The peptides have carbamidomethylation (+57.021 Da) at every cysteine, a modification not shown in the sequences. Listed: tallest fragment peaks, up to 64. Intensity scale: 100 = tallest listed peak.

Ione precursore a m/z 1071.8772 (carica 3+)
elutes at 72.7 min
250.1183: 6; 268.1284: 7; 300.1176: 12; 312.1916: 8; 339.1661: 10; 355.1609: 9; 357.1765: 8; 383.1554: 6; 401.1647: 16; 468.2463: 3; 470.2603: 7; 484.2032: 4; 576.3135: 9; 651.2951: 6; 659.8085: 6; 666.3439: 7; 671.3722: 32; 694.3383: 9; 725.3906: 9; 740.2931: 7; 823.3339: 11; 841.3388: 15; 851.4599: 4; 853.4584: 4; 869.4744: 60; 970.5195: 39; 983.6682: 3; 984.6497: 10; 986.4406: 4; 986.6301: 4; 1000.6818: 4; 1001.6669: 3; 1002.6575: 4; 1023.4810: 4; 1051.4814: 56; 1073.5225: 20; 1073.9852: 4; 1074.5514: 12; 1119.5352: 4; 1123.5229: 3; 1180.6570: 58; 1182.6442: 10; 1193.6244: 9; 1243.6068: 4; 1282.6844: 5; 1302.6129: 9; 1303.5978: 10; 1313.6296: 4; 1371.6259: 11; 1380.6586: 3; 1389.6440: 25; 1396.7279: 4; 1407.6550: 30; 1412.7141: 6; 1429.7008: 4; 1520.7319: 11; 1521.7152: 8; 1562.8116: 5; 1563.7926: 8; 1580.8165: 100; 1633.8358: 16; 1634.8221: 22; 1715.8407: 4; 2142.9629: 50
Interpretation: GDSNQHTTPLPTSALLPSDTPITPTPEQIGK 0.90
Elemental formula: C139H225N37O50 | Precursor mass error: -3.2 ppm | Measured neutral mass: 3212.610 Da | Residues whose order the peaks leave open: G1-T7, P9-L10, P11-A14, P17-S18, D19-T20, P21-I22, P24-T25, P26-K31
Annotated peaks: 1580.8165 is y15 | 869.4744 is y8 | 1180.6570 is y11 | 1051.4814 is b10 | 970.5195 is y9 | 671.3722 is y6 | 1407.6550 is b14 | 1389.6440 is b14-H2O | 401.1647 is PSDT internal | 841.3388 is b8 | 300.1176 is PSD internal | 823.3339 is b8-H2O | 1520.7319 is b15 | 355.1609 is PEQ internal | 357.1765 is PTSA internal | 1563.7926 is y15-NH3 | 312.1916 is TPL internal | 740.2931 is b7 | 666.3439 is PTPEQI internal | 470.2603 is PTSAL internal | 659.8085 is b13-H2O 2+ | 1562.8116 is y15-H2O | 851.4599 is y8-H2O | 1023.4810 is a10 | 1396.7279 is y13 | 468.2463 is PEQI internal

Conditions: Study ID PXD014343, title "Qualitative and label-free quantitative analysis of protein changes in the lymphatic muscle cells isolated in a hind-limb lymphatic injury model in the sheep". The biological material was derived from Ovis aries. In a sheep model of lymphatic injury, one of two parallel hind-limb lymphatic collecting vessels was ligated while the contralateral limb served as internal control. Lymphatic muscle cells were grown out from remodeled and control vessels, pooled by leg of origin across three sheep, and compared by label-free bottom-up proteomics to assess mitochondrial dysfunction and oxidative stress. Experimental condition: material: primary lymphatic muscle cells (cultured); medium: DMEM high glucose with 10% fetal bovine serum; pooling: cells pooled from three sheep by leg of origin. Protease for the digest: trypsin. MS instrument: Q Exactive.